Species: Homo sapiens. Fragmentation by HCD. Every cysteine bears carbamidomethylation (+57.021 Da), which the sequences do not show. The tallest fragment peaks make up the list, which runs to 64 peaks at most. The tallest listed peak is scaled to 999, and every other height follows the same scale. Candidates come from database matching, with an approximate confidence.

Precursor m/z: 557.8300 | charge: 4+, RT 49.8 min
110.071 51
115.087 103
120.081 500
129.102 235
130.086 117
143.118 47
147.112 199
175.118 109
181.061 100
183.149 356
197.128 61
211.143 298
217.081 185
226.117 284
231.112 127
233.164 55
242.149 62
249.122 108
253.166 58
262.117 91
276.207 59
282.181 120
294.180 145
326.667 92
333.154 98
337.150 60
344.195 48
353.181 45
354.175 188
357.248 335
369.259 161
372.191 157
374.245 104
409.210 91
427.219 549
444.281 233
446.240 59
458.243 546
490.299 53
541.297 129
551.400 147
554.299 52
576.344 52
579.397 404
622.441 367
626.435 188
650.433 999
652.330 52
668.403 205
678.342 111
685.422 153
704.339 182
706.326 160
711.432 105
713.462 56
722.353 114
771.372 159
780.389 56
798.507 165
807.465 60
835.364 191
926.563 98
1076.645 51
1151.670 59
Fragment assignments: 129.102 y(1)-H2O | 130.086 y(1)-NH3 | 147.112 y(1) | 253.166 b(2)-NH3 | 282.181 internal PLA | 354.175 internal PQQ | 357.248 y(3) | 369.259 b(3) | 374.245 b(7)²⁺ | 427.219 internal PITD | 444.281 y(4) | 551.400 a(5) | 576.344 y(10)²⁺ | 579.397 b(5) | 622.441 a(6) | 650.433 b(6) | 652.330 internal PITDPQ | 685.422 y(6) | 798.507 y(7) | 926.563 y(8) | 1076.645 b(10) | 1151.670 y(10)
Matches:
1. LRVPLAPITDPQQLQLSPLK at M+1 - likely, 80%
2. LRVPLAPITDPQ[+0.9840]QLQLSPLK - long shot, 5%
From protein: Ribonucleoside-diphosphate reductase subunit M2 (RRM2, P31350)
Residues: 4-23
Measured neutral mass: 2227.291 Da (M+1 peak)